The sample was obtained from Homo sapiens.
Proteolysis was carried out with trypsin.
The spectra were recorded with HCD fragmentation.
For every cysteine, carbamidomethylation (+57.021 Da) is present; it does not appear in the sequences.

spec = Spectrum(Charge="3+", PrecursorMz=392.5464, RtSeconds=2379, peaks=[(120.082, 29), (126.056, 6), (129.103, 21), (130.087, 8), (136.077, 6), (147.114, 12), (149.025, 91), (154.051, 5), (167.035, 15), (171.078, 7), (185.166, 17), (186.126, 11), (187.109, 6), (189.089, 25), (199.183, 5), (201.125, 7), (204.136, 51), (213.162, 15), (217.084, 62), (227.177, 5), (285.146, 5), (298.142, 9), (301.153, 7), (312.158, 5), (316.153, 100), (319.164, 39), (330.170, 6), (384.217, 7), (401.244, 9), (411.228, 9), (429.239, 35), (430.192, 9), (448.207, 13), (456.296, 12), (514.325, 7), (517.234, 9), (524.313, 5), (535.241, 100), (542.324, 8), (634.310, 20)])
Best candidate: SEVLLVSEDGK - 0.99
Intensity explained: 76%
Backbone bonds with an ion: 9 of 10
Taxon: Homo sapiens
Order not fixed by the main ion series: S1-E2
Fragment assignments:
129.10: y1-H2O
130.09: y1-NH3
147.11: y1
185.17: VL-CO internal
186.13: y2-H2O
187.11: y2-NH3
189.09: a2
199.18: LL-CO internal
204.14: y2
213.16: VL internal
217.08: b2
227.18: LL internal
298.14: b3-H2O
301.15: y3-H2O
316.15: b3
319.16: y3
401.24: a4
411.23: b4-H2O
429.24: b4
430.19: y4-H2O
448.21: y4
514.33: a5
517.23: y5-H2O
524.31: b5-H2O
535.24: y5
542.32: b5
634.31: y6